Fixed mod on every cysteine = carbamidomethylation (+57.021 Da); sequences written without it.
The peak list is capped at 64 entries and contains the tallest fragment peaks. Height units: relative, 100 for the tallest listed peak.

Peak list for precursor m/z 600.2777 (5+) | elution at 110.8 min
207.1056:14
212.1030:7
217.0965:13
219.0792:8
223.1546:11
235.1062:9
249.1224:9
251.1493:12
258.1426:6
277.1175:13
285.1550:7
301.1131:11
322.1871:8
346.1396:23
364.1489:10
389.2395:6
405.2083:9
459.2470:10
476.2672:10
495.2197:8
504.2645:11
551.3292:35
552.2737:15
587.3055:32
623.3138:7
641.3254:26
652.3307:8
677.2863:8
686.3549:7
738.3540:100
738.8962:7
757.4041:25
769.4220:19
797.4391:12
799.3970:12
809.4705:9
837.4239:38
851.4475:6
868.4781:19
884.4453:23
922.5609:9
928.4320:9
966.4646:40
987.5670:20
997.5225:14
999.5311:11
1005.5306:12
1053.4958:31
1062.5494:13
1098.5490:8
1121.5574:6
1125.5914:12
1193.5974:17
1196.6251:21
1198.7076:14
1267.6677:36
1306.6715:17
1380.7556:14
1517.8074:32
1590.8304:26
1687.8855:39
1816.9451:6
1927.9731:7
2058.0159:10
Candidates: {"NADM[+15.9949]SEEMQEDAIHIAAGAIDKHDLEK": 0.55, "NADMSEEM[+15.9949]QEDAIHIAAGAIDKHDLEK": 0.45}
Observed mass: 2996.352 Da
Peaks accounted for for the first candidate: y3 (389.24) | y4 (504.26) | y5 (641.33) | y6 (769.42) | y7 (884.45) | y8 (997.52) | y10 (1125.59) | y11 (1196.63) | y12 (1267.67) | y13 (1380.76) | y14 (1517.81) | y17 (1816.95) | b3 (301.11) | y2-H2O (258.14) | y5-H2O (623.31) | y18-H2O (1927.97) | HDLE internal (495.22)
Likely co-fragmented peptide: HLAHQLGLEFFEASAK, charge 3, m/z 599.98; its peaks: b2 (251.15) | b3 (322.19) | b4 (459.25) | b5 (587.31) | y6 (652.33) | y7 (799.40) | b9 (999.53) | y10 (1098.55)

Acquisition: Sample organism: Schistosoma mansoni. Sample details: material: male head; time: adult, 45 days after mouse infection; sex: male. Proteolysis: trypsin.